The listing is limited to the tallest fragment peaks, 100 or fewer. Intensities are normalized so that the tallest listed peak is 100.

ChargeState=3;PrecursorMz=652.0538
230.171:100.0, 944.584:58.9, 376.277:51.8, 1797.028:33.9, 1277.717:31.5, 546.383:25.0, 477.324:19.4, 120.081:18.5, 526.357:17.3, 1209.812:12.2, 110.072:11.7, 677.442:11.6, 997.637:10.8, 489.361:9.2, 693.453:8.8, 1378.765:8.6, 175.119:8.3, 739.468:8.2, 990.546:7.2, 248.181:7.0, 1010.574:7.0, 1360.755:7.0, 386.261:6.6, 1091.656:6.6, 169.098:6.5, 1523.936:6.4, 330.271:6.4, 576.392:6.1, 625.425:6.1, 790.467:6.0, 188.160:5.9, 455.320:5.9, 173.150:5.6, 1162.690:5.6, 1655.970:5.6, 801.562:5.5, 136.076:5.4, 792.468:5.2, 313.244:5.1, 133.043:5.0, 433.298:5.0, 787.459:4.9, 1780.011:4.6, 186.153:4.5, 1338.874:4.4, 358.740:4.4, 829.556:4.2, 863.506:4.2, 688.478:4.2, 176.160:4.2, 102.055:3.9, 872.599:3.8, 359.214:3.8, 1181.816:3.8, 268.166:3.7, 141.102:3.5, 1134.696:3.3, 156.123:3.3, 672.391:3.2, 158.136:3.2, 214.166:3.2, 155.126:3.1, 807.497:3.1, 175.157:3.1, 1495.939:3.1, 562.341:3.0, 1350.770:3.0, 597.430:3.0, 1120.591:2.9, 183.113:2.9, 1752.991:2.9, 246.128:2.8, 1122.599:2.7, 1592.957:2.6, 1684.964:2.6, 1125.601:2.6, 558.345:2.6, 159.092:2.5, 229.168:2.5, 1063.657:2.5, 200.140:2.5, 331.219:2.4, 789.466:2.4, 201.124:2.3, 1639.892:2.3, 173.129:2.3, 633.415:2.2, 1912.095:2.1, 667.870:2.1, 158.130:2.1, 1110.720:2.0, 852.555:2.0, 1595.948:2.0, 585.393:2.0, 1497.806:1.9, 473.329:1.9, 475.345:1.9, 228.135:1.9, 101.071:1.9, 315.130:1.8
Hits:
* [TMT6plex]-EK[TMT6plex]IDFADTVTK[TMT6plex] | 0.99
Calculated monoisotopic mass: 1953.1391 Da; Measured neutral mass: 1953.140 Da; Stretches of unproven order: none
Interpreted peaks: Imm-E (102.055) | Imm-F (120.081) | intact tag (230.171) | a1 (331.219) | b2++ (358.740) | b1 (359.214) | y1 (376.277) | y2 (477.324) | y3 (576.392) | y4 (677.442) | a2 (688.478) | y10-H2O++ (789.466) | y5 (792.468) | a3 (801.562) | b3 (829.556) | y6 (863.506) | b4 (944.584) | y7 (1010.574) | a5 (1063.657) | b5 (1091.656) | y8 (1125.601) | a6 (1134.696) | b6 (1162.690) | b7 (1277.717) | a8 (1350.770) | b8-H2O (1360.755) | b8 (1378.765) | y10 (1595.948)

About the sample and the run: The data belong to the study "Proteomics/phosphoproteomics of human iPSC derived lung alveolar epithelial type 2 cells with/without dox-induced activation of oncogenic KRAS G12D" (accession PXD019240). Organism: Homo sapiens. Sample conditions: strain: iPSC line with NKX2-1 GFP and SFTPC tdTomato reporters; material: iPSC-derived alveolar epithelial type 2 cells; genotype: doxycycline-inducible KRAS G12D in AAVS1; extract: whole proteome; tmt mix: doxycycline vs vehicle. Protease: trypsin. These spectra were measured on Q Exactive HF-X. Processing: isotope clusters collapsed and converted to charge 1; other peaks left as measured.